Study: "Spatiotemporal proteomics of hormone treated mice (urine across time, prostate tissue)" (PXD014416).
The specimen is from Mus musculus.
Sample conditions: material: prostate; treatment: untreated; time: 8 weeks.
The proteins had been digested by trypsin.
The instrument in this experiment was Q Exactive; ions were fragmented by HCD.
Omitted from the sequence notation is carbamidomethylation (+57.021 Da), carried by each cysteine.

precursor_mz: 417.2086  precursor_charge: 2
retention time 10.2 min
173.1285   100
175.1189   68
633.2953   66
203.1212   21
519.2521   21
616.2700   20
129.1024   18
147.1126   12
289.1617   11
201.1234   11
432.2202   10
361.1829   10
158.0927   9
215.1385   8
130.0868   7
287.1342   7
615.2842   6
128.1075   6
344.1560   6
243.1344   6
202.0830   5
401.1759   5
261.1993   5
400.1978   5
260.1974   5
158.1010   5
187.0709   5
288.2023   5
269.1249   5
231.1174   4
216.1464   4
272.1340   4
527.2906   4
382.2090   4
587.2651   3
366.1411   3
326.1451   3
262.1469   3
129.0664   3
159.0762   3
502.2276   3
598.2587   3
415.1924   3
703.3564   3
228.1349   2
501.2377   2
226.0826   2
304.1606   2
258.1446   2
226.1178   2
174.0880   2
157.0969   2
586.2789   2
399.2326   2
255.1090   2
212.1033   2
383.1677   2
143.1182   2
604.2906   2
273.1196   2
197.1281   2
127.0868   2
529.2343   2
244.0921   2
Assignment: SLNSAGER
Confidence in the match: 99%
Other possibilities: -
Chemical formula: C32H56N12O14; Calculated monoisotopic mass: 832.4039 Da; Share of listed intensity explained: 66%; Backbone bonds with an ion: 6 of 7; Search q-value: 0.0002; Species: Mus musculus
Identified fragments:
m/z 129.0664: internal-AG
m/z 158.0927: y1-NH3
m/z 159.0762: internal-SA
m/z 173.1285: a2
m/z 174.0880: internal-NS-CO
m/z 175.1189: y1
m/z 187.0709: internal-GE
m/z 201.1234: b2
m/z 202.0830: internal-NS
m/z 228.1349: internal-LN
m/z 255.1090: internal-NSA-H2O
m/z 273.1196: internal-NSA
m/z 287.1342: y2-NH3
m/z 304.1606: y2
m/z 344.1560: y3-NH3
m/z 361.1829: y3
m/z 415.1924: y4-NH3
m/z 432.2202: y4
m/z 501.2377: y5-H2O
m/z 502.2276: y5-NH3
m/z 519.2521: y5
m/z 615.2842: y6-H2O
m/z 616.2700: y6-NH3
m/z 633.2953: y6